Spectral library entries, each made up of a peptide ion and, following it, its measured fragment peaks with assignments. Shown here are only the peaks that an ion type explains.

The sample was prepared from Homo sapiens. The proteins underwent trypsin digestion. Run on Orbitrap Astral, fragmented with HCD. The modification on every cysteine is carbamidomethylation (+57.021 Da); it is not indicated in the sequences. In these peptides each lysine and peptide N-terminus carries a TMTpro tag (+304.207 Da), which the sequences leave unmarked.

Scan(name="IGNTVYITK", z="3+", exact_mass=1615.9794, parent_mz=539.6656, data=[
    (136.0755, 854, "immonium Y"),
    (305.2145, 198, "whole tag"),
    (418.2980, 185, "b1"),
    (451.3213, 1000, "y1"),
    (475.3173, 92, "b2"),
    (589.3632, 102, "b3"),
    (672.3965, 174, "b4-H2O"),
    (690.4099, 219, "b4"),
    (771.4659, 104, "b5-H2O"),
    (828.5165, 157, "y4"),
    (952.5359, 82, "b6")
])
Confidence: high, 99%

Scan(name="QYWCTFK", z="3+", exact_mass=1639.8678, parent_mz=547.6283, data=[
    (120.0802, 429, "immonium F"),
    (136.0755, 413, "immonium Y"),
    (159.0912, 1000, "immonium W"),
    (299.6993, 76, "y2++"),
    (305.2123, 151, "whole tag"),
    (350.1511, 56, "int YW"),
    (433.2742, 665, "b1"),
    (451.3196, 469, "y1"),
    (568.3392, 162, "a2"),
    (578.3213, 41, "b2-H2O"),
    (596.3362, 694, "b2"),
    (598.3882, 193, "y2"),
    (699.4391, 241, "y3"),
    (754.4226, 68, "a3"),
    (782.4131, 251, "b3"),
    (1025.4800, 41, "b5-H2O"),
    (1043.4945, 54, "b5")
])
Confidence: high, 99%

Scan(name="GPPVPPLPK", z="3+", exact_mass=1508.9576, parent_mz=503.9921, data=[
    (167.1183, 47, "int PP-CO"),
    (183.1487, 228, "int PL-CO"),
    (195.1116, 91, "int PP"),
    (211.1426, 64, "int PL"),
    (274.6886, 224, "y2++"),
    (305.2130, 61, "whole tag"),
    (308.1957, 93, "int PPL"),
    (334.2390, 19, "a1"),
    (362.2350, 351, "b1"),
    (379.7561, 24, "y4++"),
    (428.2833, 283, "y5++"),
    (451.3216, 88, "y1"),
    (459.2882, 61, "b2"),
    (528.3453, 156, "a3"),
    (548.3712, 925, "y2"),
    (627.4147, 448, "a4"),
    (655.4083, 1000, "b4"),
    (661.4526, 39, "y3"),
    (758.5078, 119, "y4"),
    (962.6035, 26, "b7")
])
Confidence: high, 99%